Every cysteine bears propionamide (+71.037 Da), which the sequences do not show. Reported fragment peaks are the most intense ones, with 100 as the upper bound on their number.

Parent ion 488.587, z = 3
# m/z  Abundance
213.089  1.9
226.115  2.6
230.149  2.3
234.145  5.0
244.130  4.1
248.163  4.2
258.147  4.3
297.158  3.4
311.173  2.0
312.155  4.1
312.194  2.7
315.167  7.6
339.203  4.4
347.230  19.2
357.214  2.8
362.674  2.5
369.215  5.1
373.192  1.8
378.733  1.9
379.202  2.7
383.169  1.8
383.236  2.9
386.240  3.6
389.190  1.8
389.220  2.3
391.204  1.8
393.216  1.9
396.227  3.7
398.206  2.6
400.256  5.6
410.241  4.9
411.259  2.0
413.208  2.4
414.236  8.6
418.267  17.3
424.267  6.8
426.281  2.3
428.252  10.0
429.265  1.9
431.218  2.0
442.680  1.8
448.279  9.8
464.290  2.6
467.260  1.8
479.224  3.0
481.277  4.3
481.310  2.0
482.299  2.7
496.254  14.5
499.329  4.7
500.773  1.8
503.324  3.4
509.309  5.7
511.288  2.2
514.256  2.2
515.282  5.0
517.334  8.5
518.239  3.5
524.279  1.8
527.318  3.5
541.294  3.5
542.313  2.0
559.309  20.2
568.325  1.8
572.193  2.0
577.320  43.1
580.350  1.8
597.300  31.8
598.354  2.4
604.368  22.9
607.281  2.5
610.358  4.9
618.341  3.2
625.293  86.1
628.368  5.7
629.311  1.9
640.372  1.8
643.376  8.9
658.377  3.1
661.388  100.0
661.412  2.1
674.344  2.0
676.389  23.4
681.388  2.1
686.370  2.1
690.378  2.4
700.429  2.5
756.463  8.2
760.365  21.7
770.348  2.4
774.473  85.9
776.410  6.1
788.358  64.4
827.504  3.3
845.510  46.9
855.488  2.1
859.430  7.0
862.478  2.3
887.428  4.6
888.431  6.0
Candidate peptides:
1. [Glu->pyro-Glu]-EIRDEYVETLSK | moderate, 65%
Explained peaks:
234.145	y2
347.230	y3
448.279	y4
577.320	y5
676.389	y6
496.254	b4
625.293	b5
788.358	b6
887.428	b7
559.309	y5-18
658.377	y6-18
479.224	b4-17
607.281	b5-18
770.348	b6-18
597.300	a5
760.365	a6
859.430	a7
431.218	internal ETLS

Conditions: Sample from Homo sapiens. The sample: material: cerebral cortex; clinical group: chronic traumatic encephalopathy; extract: sarkosyl-insoluble fraction. Proteolytic enzyme: trypsin. Spectrometer: timsTOF Pro.